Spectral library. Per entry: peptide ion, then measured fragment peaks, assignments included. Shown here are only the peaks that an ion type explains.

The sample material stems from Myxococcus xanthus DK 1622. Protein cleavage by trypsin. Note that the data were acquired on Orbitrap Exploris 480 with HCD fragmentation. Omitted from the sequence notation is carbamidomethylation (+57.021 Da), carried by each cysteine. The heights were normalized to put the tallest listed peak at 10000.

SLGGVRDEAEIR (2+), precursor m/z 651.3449
(258.145, 169) b3 | (271.176, 754) y2-NH3 | (288.203, 10000) y2 | (315.167, 336) b4 | (400.215, 204) y3-NH3 |
(488.284, 1073) y4 | (542.773, 701) y10-NH3(2+) | (551.287, 304) y10(2+) | (570.337, 324) b6 | (599.319, 271) y5-H2O |
(617.327, 1355) y5 | (642.339, 811) parent-H2O(2+) | (642.834, 1928) parent-NH3(2+) | (685.361, 1194) b7 | (732.356, 747) y6 |
(786.409, 230) a8 | (814.404, 1192) b8 | (871.427, 805) y7-NH3 | (885.447, 591) b9 | (970.502, 238) y8-NH3 |
(986.493, 1299) a10 | (996.474, 296) b10-H2O | (997.454, 160) b10-NH3 | (1014.486, 8620) b10 | (1027.525, 393) y9-NH3 |
(1084.541, 1910) y10-NH3
Estimated confidence: confident, 99%

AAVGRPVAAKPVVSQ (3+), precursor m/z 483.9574
(296.197, 1176) internal PVV | (313.197, 842) internal VGR | (333.179, 582) y3 | (383.227, 662) internal PVVS | (424.293, 819) internal KPVV |
(498.307, 1034) y10(2+) | (529.303, 1348) y5 | (604.859, 4616) y12(2+) | (608.878, 677) b13(2+) | (645.379, 501) y13-H2O(2+) |
(645.879, 1024) y13-NH3(2+) | (651.395, 1248) b7 | (654.394, 10000) y13(2+) | (689.915, 2882) y14(2+) | (725.433, 2029) parent(2+) |
(793.460, 1968) b9 | (921.566, 1047) b10
Estimated confidence: confident, 99%

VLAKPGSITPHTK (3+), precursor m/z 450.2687
(284.197, 146) b3 | (292.164, 325) y5(2+) | (313.224, 470) internal LAK | (327.204, 274) b7(2+) | (336.167, 346) internal TPH |
(355.201, 256) internal PGSI | (359.195, 151) internal GSIT | (370.207, 142) internal KPGS | (385.219, 929) y3 | (410.276, 128) internal LAKP |
(425.262, 198) b9-H2O(2+) | (456.243, 191) internal PGSIT | (460.253, 1425) y9-H2O(2+) | (464.263, 716) y4-H2O | (469.259, 6836) y9(2+) |
(482.272, 3486) y4 | (524.305, 388) y10-H2O(2+) | (524.798, 276) y10-NH3(2+) | (533.307, 2087) y10(2+) | (559.819, 460) y11-H2O(2+) |
(565.308, 324) y5-H2O | (568.824, 2576) y11(2+) | (583.321, 1548) y5 | (625.368, 3118) y12(2+) | (653.399, 816) b7 |
(696.406, 424) y6 | (766.484, 509) b8 | (783.439, 550) y7 | (822.446, 225) y8-H2O | (840.458, 1238) y8 |
(919.501, 1135) y9-H2O | (937.510, 10000) y9 | (1065.612, 122) y10
Estimated confidence: confident, 99%

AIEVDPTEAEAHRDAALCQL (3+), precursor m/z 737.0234
(258.110, 388) internal DAA | (260.160, 874) y2 | (289.097, 716) internal CQ | (314.171, 3430) b3 | (326.135, 905) internal EVD-H2O |
(344.146, 461) internal EVD | (371.196, 406) internal DAAL | (403.166, 489) y3-NH3 | (420.191, 1777) y3 | (528.268, 293) b5 |
(533.282, 370) y4 | (792.886, 370) y14(2+) | (794.385, 317) b15-H2O(2+) | (832.397, 522) y15-H2O(2+) | (832.893, 1191) y15-NH3(2+) |
(841.403, 8799) y15(2+) | (890.405, 516) y16-NH3(2+) | (898.917, 5283) y16(2+) | (939.942, 487) y17-NH3(2+) | (946.481, 678) y8 |
(948.449, 5532) y17(2+) | (1003.967, 2644) y18-H2O(2+) | (1012.972, 10000) y18(2+) | (1083.539, 860) y9 | (1154.568, 1009) y10 |
(1283.604, 578) y11 | (1354.658, 897) y12 | (1605.745, 473) b15
Estimated confidence: confident, 99%

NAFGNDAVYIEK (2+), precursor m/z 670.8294
(258.145, 1279) y2-H2O | (276.157, 1992) y2 | (286.139, 281) internal DAV | (315.143, 823) b3-H2O | (316.128, 857) b3-NH3 |
(319.141, 450) internal FGN | (333.156, 4116) b3 | (358.138, 314) internal GNDA | (389.240, 1757) y3 | (390.178, 263) b4 |
(400.181, 293) internal NDAV | (434.164, 476) internal FGND | (449.207, 306) internal DAVY | (552.304, 4375) y4 | (569.776, 287) y10-NH3(2+) |
(570.274, 295) y10-NH3(2+) iso1 | (578.287, 1072) y10(2+) | (602.226, 221) b6-NH3 | (651.374, 1674) y5 | (661.829, 542) parent-H2O(2+) |
(662.310, 2012) parent-NH3(2+) | (673.254, 231) b7-NH3 | (722.414, 1840) y6 | (772.325, 208) b8-NH3 | (837.439, 1714) y7 |
(951.479, 1868) y8 | (991.482, 635) y9-NH3 | (1008.500, 10000) y9 | (1137.555, 234) y10-H2O | (1155.569, 6543) y10 |
(1226.611, 278) y11
Estimated confidence: confident, 99%